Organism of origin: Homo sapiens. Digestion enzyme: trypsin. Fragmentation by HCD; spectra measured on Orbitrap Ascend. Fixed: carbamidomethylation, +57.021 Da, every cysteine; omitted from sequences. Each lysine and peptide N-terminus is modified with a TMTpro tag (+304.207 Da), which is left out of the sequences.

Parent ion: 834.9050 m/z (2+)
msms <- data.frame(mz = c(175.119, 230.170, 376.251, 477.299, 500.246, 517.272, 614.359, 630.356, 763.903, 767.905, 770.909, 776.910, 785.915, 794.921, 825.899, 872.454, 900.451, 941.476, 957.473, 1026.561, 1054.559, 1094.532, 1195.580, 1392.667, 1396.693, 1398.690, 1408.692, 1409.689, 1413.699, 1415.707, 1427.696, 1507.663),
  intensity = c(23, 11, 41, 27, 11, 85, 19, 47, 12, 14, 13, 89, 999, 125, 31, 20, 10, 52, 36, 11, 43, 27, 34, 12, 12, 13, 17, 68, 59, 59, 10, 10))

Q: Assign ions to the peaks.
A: 175.119 is y1, 517.272 is y5, 630.356 is y6, 376.251 is b1, 477.299 is b2, 614.359 is b3, 872.454 is b6, 500.246 is y5-NH3, 900.451 is y9-H3PO4, 957.473 is y10-H3PO4, 1094.532 is y11-H3PO4, 1195.580 is y12-H3PO4, 941.476 is b7-H3PO4, 1054.559 is b8-H3PO4, 785.915 is precursor-H3PO4 2+, 825.899 is precursor-H2O 2+

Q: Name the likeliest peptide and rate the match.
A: ATHGSNS[Phospho]LPSSAR (prob. 0.95)